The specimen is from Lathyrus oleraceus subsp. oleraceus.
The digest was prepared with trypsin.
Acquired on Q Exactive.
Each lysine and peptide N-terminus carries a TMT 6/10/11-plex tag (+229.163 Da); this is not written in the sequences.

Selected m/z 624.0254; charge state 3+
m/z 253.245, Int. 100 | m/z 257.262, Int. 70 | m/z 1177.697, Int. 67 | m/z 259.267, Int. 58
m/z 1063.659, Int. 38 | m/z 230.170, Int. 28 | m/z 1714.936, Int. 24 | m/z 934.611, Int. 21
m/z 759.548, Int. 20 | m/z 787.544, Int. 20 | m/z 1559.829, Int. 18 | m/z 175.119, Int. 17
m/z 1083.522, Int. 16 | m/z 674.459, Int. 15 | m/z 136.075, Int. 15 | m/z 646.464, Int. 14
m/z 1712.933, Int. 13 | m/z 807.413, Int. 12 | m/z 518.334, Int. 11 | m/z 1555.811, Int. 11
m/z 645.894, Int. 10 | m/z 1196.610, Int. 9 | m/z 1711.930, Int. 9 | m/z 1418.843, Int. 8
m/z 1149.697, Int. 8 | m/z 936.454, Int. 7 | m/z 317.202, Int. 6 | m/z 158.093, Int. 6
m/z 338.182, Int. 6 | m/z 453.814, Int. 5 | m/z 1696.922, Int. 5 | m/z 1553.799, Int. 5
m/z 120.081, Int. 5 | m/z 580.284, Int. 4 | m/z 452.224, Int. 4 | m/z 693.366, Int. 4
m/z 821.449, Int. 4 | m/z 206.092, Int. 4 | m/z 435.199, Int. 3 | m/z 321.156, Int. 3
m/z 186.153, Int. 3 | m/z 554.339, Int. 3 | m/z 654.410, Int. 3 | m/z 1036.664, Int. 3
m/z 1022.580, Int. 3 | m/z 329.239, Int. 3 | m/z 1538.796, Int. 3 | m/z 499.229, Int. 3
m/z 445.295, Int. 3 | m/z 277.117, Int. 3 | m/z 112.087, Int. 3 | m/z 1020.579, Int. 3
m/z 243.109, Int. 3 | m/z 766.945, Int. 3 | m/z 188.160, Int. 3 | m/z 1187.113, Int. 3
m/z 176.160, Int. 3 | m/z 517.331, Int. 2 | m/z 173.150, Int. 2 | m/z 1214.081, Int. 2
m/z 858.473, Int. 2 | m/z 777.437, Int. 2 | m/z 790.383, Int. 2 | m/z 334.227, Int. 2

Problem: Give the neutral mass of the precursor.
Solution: 1869.054 Da, calculated as (m/z − 1.00728) × 3.

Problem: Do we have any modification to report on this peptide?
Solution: No, none to report.

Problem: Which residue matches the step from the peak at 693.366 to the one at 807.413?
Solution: A gap of 114.047 fits asparagine (N), residue mass 114.043.

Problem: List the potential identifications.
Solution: SKIFENLQNYR
Reliability: almost certain, 99%
Not ruled out: nothing close

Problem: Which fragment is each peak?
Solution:
- 1177.697: b6
- 1063.659: b5
- 230.170: intact tag
- 934.611: b4
- 759.548: a3
- 787.544: b3
- 175.119: y1
- 1083.522: y8
- 674.459: b2
- 136.075: Y immonium
- 646.464: a2
- 807.413: y6
- 645.894: b7++
- 1196.610: y9
- 1418.843: b8
- 1149.697: a6
- 936.454: y7
- 317.202: b1
- 158.093: y1-NH3
- 338.182: y2
- 120.081: F immonium
- 580.284: y4
- 452.224: y3
- 693.366: y5
- 435.199: y3-NH3
- 321.156: y2-NH3
- 277.117: int(FE)
- 112.087: R-NH3 immonium
- 243.109: int(QN)
- 766.945: b9++
- 777.437: y10++
- 790.383: y6-NH3

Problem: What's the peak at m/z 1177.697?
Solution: The m/z 1177.697 peak is b6, meaning the first 6 residues (SKIFEN), charge 1+.

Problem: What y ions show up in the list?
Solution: y1, y2, y3, y4, y5, y6, y7, y8, y9 and y10.